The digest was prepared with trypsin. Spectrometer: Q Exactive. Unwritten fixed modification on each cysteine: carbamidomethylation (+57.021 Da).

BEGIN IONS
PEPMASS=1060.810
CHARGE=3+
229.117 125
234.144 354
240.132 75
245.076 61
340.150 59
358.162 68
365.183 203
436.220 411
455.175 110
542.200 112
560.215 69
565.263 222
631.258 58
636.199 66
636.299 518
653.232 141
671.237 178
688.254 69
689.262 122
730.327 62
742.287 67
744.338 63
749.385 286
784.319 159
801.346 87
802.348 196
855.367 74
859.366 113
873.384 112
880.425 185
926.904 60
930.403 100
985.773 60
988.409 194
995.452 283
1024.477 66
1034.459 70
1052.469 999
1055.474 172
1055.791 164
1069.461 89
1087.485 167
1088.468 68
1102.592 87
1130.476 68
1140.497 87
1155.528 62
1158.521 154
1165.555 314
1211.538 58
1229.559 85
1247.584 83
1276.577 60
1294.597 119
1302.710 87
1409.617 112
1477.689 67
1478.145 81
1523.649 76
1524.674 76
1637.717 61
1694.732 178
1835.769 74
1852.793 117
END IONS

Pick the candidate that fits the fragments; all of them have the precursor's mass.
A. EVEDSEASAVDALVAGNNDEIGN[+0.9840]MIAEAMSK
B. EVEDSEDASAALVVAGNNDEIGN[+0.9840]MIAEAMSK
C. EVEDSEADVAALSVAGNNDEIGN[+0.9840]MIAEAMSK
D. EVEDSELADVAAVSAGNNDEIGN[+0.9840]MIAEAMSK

EVEDSELADVAAVSAGNNDEIGN[+0.9840]MIAEAMSK (D).

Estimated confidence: confident
Labelled peaks: y(2) (234.14), y(3) (365.18), y(4) (436.22), y(5) (565.26), y(6) (636.30), y(7) (749.39), y(8) (880.43), y(9) (995.45), y(10) (1052.47), y(11) (1165.56), y(12) (1294.60), y(13) (1409.62), y(14) (1523.65), y(15) (1637.72), y(16) (1694.73), y(18) (1852.79), y(18)^2+ (926.90), b(2) (229.12), b(3) (358.16), b(5) (560.22), b(6) (689.26), b(7) (802.35), b(8) (873.38), b(9) (988.41), b(10) (1087.49), b(11) (1158.52), b(12) (1229.56), y(10)-H2O (1034.46), y(12)-H2O (1276.58), y(18)-NH3 (1835.77), b(3)-H2O (340.15), b(4)-H2O (455.18), b(5)-H2O (542.20), b(8)-H2O (855.37), b(10)-H2O (1069.46), b(11)-H2O (1140.50), b(12)-H2O (1211.54), int ED (245.08)